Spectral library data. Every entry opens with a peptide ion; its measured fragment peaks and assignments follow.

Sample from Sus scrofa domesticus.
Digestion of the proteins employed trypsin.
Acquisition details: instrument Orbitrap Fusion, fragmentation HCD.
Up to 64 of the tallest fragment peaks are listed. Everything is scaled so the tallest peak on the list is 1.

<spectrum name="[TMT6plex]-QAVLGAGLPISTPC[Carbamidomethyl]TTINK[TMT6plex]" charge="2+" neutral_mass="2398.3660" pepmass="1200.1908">
<mzs>173.149 173.494 175.156 183.149 188.160 211.144 230.170 238.118 248.180 258.090 280.166 298.177 313.244 315.259 329.238 330.234 343.254 358.229 359.138 376.275 401.271 429.266 442.174 442.322 460.186 473.292 490.318 500.340 504.334 528.334 575.370 603.403 613.422 641.418 668.418 687.310 688.452 698.439 704.450 741.483 758.354 769.476 791.458 805.496 826.497 896.526 897.530 911.586 939.581 958.516 1029.585 1030.093 1045.558 1062.580 1100.656 1149.714 1157.700 1163.625 1183.681 1191.686 1250.660 1443.768 1460.796 1461.797</mzs>
<intensities>0.043 0.501 0.046 0.077 0.045 0.044 0.948 0.054 0.039 0.058 0.035 0.037 0.052 0.038 0.098 0.177 0.077 0.564 0.060 0.442 0.138 0.844 0.066 0.183 0.035 0.057 0.383 0.197 0.055 1.000 0.037 0.212 0.059 0.580 0.035 0.041 0.053 0.447 0.158 0.113 0.067 0.406 0.035 0.080 0.892 0.037 0.047 0.279 0.761 0.050 0.035 0.048 0.036 0.596 0.091 0.085 0.081 0.080 0.096 0.058 0.161 0.037 0.147 0.155</intensities>
<annotation>"" "" "" "LP-CO internal" "" "LP internal" "cleaved tag" "" "" "PC[Carbamidomethyl] internal" "PIS-H2O internal" "PIS internal" "" "" "" "a1" "" "b1" "TPC[Carbamidomethyl] internal" "y1" "a2" "b2" "" "" "TPC[Carbamidomethyl]T internal" "y2-NH3" "y2" "a3" "" "b3" "" "y3" "a4" "b4" "" "PC[Carbamidomethyl]TTIN internal" "" "b5" "y4" "a6" "" "b6" "" "y5" "b7" "" "" "a8" "b8" "" "" "" "y7-NH3" "y7" "" "b10" "" "y8" "" "prec-NH3++" "y9" "y11-NH3" "y11" "y11 isotope"</annotation>
</spectrum>
Confidence: almost certain

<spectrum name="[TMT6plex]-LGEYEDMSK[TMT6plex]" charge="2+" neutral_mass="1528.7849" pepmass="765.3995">
<mzs>101.071 102.055 110.071 120.081 136.075 149.540 149.549 149.560 149.570 149.579 158.092 159.091 171.076 173.149 173.496 175.119 176.159 186.153 188.159 229.118 230.157 230.170 248.180 273.212 280.220 301.243 315.259 329.239 343.255 345.197 376.161 376.276 400.276 415.761 458.307 462.209 463.308 472.300 489.360 501.321 505.319 513.824 529.318 545.820 594.349 600.359 604.324 660.335 672.425 709.041 709.375 717.309 734.395 740.955 757.394 789.483 821.428 936.451 987.521 1001.482 1067.488 1187.543 1372.665 1373.672</mzs>
<intensities>0.034 0.039 0.141 0.045 0.084 0.058 0.074 0.138 0.078 0.037 0.038 0.034 0.030 0.069 0.032 0.191 0.072 0.036 0.065 0.034 0.032 1.000 0.424 0.043 0.031 0.057 0.111 0.033 0.111 0.126 0.033 0.325 0.051 0.198 0.035 0.083 0.055 0.070 0.031 0.040 0.057 0.047 0.087 0.031 0.185 0.036 0.034 0.034 0.068 0.031 0.094 0.105 0.044 0.035 0.040 0.151 0.040 0.185 0.043 0.039 0.034 0.070 0.064 0.119</intensities>
<annotation>"" "E immonium" "" "" "Y immonium" "" "" "" "" "" "" "" "" "" "" "" "" "" "" "" "" "cleaved tag" "" "" "" "" "a1" "" "b1" "" "" "y1" "b2" "" "" "" "y2" "" "" "a3" "" "" "b3" "" "y3" "" "" "" "" "" "y4" "" "" "" "" "" "b5" "b6" "" "y6" "b7" "y8" "" ""</annotation>
</spectrum>
Confidence: almost certain

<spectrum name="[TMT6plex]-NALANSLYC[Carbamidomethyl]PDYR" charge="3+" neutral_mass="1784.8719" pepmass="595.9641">
<mzs>110.071 120.081 133.043 136.076 149.556 158.092 168.102 175.119 181.097 184.072 185.092 186.112 213.087 230.170 246.156 248.181 295.151 312.178 321.156 324.101 338.182 344.213 376.276 387.256 391.722 400.727 415.251 425.262 436.744 463.308 487.267 500.340 522.786 528.335 533.236 540.289 550.262 557.268 558.304 599.371 679.826 693.266 710.293 713.414 720.413 737.339 772.451 782.435 785.866 800.446 802.383 817.445 819.363 868.510 873.356 913.529 917.408 934.390 948.524 986.439 1036.547 1038.555 1049.416 1146.467</mzs>
<intensities>0.149 0.069 0.067 0.468 0.048 0.087 0.051 0.460 0.103 0.067 0.081 0.185 0.128 0.234 0.086 0.089 0.042 0.047 0.095 0.047 1.000 0.160 0.123 0.102 0.117 0.042 0.512 0.187 0.044 0.047 0.048 0.075 0.074 0.602 0.109 0.110 0.210 0.057 0.068 0.478 0.236 0.043 0.221 0.293 0.054 0.154 0.074 0.211 0.054 0.280 0.062 0.044 0.040 0.040 0.350 0.062 0.045 0.109 0.051 0.050 0.042 0.041 0.056 0.053</intensities>
<annotation>"" "" "C(cam) immonium" "Y immonium" "" "y1-NH3" "" "y1" "" "" "PD-CO internal" "" "PD internal" "cleaved tag" "" "" "" "" "y2-NH3" "YC[Carbamidomethyl] internal" "y2" "b1" "" "a2" "" "" "b2" "" "" "" "" "a3" "" "b3" "y4-NH3" "" "y4" "" "" "b4" "" "y5-NH3" "y5" "b5" "" "" "a6" "b6-H2O" "" "b6" "" "" "" "" "y6" "b7" "" "" "" "y7" "" "" "" ""</annotation>
</spectrum>
Confidence: almost certain